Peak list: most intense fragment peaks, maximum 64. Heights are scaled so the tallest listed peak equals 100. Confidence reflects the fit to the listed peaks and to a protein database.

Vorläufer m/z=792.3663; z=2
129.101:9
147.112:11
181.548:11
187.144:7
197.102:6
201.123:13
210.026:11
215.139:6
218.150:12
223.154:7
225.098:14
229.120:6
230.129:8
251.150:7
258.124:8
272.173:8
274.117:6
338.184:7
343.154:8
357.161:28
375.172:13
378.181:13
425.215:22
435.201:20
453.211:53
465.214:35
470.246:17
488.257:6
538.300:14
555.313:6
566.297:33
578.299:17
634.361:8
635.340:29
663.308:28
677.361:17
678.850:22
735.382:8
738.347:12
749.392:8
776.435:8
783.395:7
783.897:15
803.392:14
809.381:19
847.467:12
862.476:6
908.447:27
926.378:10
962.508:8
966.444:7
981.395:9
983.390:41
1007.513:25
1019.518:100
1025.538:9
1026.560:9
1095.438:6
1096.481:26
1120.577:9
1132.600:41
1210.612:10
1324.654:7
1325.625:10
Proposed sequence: GCITIIGGGDTATCCAK
Posterior probability: 0.90
PTMs: none; Elemental formula: C63H110N18O23S3; Monoisotopic mass: 1582.7153 Da; Precursor mass error: +1.7 ppm; Cleavages seen: 7 of 16; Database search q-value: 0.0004; Source protein: Phosphoglycerate kinase 1 (PGK1, P00558); Residues: 366-382; Neutral mass: 1582.718 Da
Fragment matches: 129.101 y1-H2O; 147.112 y1; 201.123 y2-NH3; 218.150 y2; 274.117 b3; 357.161 b4-H2O; 375.172 b4; 470.246 b5-H2O; 488.257 b5; 926.378 y10; 983.390 y11; 1096.481 y12

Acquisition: The analysed material came from Homo sapiens. The protease used was trypsin. Which instrument and fragmentation? Orbitrap Eclipse and HCD.